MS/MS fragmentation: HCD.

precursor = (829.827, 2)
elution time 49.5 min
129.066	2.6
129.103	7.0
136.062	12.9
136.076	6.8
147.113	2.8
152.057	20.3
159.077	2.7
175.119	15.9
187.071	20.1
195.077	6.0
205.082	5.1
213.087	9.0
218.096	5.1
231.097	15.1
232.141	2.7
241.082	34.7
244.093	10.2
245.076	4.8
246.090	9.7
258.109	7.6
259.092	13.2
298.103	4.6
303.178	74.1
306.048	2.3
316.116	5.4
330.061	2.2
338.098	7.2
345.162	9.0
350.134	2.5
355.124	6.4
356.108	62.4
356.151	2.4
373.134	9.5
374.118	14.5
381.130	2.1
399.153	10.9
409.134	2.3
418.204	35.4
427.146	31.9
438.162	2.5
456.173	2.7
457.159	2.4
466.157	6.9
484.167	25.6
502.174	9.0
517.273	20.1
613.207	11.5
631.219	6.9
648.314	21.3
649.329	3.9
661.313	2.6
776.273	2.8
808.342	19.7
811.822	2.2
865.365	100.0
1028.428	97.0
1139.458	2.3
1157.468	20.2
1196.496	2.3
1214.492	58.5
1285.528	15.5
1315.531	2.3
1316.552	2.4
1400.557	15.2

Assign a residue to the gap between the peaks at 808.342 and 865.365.
With a residue mass of 57.021, glycine (G) matches the gap of 57.023.

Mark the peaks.
y1+ +R 175.119 | y3+ +GA 303.178 | y4+ +D 418.204 | y5+ +V 517.273 | y6+ +M 648.314 | y7+ +C(cam) 808.342 | y8+ +G 865.365 | y9+ +Y 1028.428 | y10+ +E 1157.468 | y11+ +G 1214.492 | y12+ +A 1285.528 | y13+ +D 1400.557 | b2+ +EE 259.092 | b3+ +D 374.118 | b5+ +AG 502.174 | b6+ +E 631.219 | y10-H2O+ 1139.458 | b2-H2O+ 241.082 | b3-H2O+ 356.108 | b4-H2O+ 427.146 | b5-H2O+ 484.167 | b6-H2O+ 613.207 | b7-H2O+ 776.273 | a2+ 231.097 | int AG 129.066 | int DA-CO 159.077 | int DA 187.071 | int DAG 244.093 | int ED 245.076 | int AGE 258.109 | int EDA-H2O 298.103 | int EDA 316.116 | int GEY 350.134 | int EDAG 373.134 | immonium Y 136.076

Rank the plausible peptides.
EEDAGEYGC(cam)MVDGAR (confident)